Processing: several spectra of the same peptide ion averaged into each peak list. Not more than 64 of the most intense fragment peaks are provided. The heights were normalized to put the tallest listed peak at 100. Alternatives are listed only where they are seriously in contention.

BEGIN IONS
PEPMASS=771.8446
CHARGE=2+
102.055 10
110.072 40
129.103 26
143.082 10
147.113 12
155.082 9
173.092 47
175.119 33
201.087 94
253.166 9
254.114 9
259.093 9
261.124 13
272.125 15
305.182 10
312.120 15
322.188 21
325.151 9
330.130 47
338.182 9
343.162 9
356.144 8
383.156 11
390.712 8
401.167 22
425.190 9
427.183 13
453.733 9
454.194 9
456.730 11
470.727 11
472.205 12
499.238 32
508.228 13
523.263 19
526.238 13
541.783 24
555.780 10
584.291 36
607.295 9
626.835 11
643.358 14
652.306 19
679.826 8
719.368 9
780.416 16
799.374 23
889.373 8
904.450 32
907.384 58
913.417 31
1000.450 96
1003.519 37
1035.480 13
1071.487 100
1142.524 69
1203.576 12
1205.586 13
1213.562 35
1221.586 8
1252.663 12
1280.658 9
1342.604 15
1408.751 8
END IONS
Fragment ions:
m/z 102.06: immonium E
m/z 143.08: internal AA
m/z 173.09: a2
m/z 175.12: y1
m/z 201.09: b2
m/z 254.11: internal EAA-H2O
m/z 259.09: internal EE
m/z 272.13: internal EAA
m/z 312.12: b3-H2O
m/z 330.13: b3
m/z 338.18: y2
m/z 343.16: internal EAAA
m/z 383.16: b4-H2O
m/z 401.17: b4
m/z 454.19: b5-H2O
m/z 472.21: b5
m/z 523.26: y4
m/z 652.31: y5
m/z 799.37: y6
m/z 913.42: y7
m/z 1000.45: y8
m/z 1071.49: y9
m/z 1142.52: y10
m/z 1213.56: y11
m/z 1342.60: y12
Best hit: AEEAAASNFENAYR - 99%
Mods: none; Molecular formula: C65H95N19O25; Intensity explained: 55%; Bonds covered: 11 of 13; Stretches of unproven order: A1-E2, N11-A12

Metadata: Origin (species): Escherichia coli. These are HCD spectra.